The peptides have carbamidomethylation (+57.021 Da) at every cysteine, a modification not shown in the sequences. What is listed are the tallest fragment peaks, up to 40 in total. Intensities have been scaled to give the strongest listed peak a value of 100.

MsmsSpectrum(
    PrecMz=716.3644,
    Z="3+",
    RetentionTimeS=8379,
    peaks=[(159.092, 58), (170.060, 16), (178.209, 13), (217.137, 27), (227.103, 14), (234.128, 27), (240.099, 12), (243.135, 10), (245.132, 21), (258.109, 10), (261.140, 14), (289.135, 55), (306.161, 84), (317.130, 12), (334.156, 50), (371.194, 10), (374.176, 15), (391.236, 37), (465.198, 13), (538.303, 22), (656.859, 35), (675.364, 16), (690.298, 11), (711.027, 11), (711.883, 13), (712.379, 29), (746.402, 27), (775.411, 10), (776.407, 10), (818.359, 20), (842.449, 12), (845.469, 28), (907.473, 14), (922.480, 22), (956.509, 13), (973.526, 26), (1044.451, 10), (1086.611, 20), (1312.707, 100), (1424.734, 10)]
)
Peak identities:
* 391.236 = y3
* 538.303 = y4
* 675.364 = y5
* 746.402 = y6
* 845.469 = y7
* 973.526 = y8
* 1086.611 = y9
* 1312.707 = y11
* 656.859 = y11^2
* 907.473 = y15^2
* 334.156 = b2
* 465.198 = b3
* 261.140 = y4-NH3^2
* 956.509 = y8-NH3
* 711.883 = y12-H2O^2
* 712.379 = y12-NH3^2
* 776.407 = y13-H2O^2
* 818.359 = b6-NH3
* 1044.451 = b8-NH3
* 306.161 = a2
* 217.137 = internal-ML-CO
* 227.103 = internal-PE
* 240.099 = internal-EQ-H2O
* 243.135 = internal-LE
* 245.132 = internal-ML
* 258.109 = internal-EQ
* 371.194 = internal-LEQ
* 374.176 = internal-MLE
* 159.092 = imm. W
Sequence: WFMLEQPEIQVAHFPFK (99%)
Molecular formula: C105H147N23O24S
Calculated mass: 2146.0710 Da
Mass error: +0.2 ppm
Cleavages seen: 10 of 16
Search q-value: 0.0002
Residues the ladder does not order: W1-F2, L4-Q6, P7-E8, P15-K17

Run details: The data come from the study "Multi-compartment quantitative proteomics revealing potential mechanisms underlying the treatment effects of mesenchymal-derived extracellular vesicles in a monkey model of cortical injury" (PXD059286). The material is from Macaca mulatta. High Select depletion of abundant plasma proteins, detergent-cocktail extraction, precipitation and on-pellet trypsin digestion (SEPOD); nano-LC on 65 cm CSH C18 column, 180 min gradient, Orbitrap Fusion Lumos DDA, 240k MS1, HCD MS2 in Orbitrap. Experimental condition: material: depleted plasma; health: cortical injury of primary motor cortex; time: 14 days after injury (before second infusion). The protein sample was treated with trypsin for digestion. Measured on Orbitrap Fusion Lumos (HCD).